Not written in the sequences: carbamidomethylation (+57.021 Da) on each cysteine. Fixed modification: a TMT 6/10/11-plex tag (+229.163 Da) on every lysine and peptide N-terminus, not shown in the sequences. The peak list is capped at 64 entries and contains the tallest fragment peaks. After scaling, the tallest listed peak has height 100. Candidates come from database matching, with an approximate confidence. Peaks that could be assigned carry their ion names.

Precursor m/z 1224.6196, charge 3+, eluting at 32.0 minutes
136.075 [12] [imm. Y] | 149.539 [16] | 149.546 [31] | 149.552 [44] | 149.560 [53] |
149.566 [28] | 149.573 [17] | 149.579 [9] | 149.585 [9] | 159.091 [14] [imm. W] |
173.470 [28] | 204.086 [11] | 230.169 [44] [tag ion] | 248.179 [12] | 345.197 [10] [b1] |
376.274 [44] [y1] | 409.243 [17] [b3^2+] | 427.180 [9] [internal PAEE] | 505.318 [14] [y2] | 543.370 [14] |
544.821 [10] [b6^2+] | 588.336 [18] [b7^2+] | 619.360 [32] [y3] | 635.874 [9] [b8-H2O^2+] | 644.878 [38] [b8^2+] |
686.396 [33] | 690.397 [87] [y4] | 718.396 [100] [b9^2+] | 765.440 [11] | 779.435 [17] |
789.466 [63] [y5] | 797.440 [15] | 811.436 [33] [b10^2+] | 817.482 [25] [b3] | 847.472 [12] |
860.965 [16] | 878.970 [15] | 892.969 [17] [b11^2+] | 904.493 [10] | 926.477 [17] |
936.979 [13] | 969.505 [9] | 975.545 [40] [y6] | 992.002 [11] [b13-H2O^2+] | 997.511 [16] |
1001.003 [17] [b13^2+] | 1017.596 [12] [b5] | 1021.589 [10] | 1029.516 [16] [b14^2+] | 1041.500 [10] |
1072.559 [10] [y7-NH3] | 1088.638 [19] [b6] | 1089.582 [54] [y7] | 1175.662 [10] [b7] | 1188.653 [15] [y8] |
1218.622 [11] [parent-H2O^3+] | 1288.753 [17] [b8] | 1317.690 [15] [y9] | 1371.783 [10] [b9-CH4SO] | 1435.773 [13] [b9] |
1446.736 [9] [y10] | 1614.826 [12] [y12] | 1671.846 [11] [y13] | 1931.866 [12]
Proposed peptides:
#1 DKDSIASLM[Oxidation]WYSEGPAEEVNWVANEK	99%
Modified residues: oxidation on M9; Calculated monoisotopic mass: 3670.8434 Da; Share of listed intensity explained: 65%; Bond coverage: 21 of 25; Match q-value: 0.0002; Protein: N-acetyltransferase-like protein (CTHT_0036120, G0S7A1); Organism: Chaetomium thermophilum; Residues whose order the peaks leave open: K2-D3, S4-I5, S12-E13, P15-A16

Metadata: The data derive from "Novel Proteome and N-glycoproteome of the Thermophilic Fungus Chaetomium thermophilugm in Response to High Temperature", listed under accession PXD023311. This sample is of Thermochaetoides thermophila origin. Experimental condition: strain: CGMCC 3.17990; material: mycelium; medium: CCM medium; time: 3 days growth; temperature: 30, 50 and 55 °C mixed in one TMT set; fraction: 15. For digestion, trypsin was used. The mass spectrometer used was Q Exactive Plus, with HCD as the fragmentation method.